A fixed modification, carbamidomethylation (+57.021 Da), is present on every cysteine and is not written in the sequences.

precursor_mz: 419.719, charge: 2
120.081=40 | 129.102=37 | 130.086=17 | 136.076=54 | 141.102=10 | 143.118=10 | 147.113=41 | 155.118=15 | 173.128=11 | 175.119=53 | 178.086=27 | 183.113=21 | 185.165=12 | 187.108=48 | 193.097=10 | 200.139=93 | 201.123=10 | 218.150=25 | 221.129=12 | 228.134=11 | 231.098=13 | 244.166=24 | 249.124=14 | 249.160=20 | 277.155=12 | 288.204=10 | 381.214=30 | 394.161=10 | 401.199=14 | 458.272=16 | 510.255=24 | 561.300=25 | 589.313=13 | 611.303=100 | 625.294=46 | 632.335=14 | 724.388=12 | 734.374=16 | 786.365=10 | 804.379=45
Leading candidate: NLTEYAK
Assignment confidence: 99%
Modifications: none; Calculated mass: 837.4232 Da; Bonds covered: 6 of 6; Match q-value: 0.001; Measured neutral mass: 837.423 Da; Residues the ladder does not order: none
Identified fragments:
| m/z | ion |
|---|---|
| 129.10 | y1-H2O+ |
| 130.09 | y1-NH3+ |
| 136.08 | imm. Y |
| 147.11 | y1+ |
| 200.14 | a2+ |
| 201.12 | y2-NH3+ |
| 218.15 | y2+ |
| 228.13 | b2+ |
| 231.10 | int TE |
| 381.21 | y3+ |
| 394.16 | int TEY |
| 510.26 | y4+ |
| 611.30 | y5+ |
| 724.39 | y6+ |

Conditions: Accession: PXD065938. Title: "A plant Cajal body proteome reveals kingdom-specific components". The specimen is from Nicotiana benthamiana. Experimental condition: material: leaf nuclear fractions and isolated Cajal bodies; extract: fluorescence-activated sorted nuclei and particles, crosslink reversed; method: label-free, Orbitrap Exploris 480, top20 HCD; pooled peak list. Digestion protease: trypsin. Fragment peaks have been charge-reduced to 1+ wherever their charge could be determined.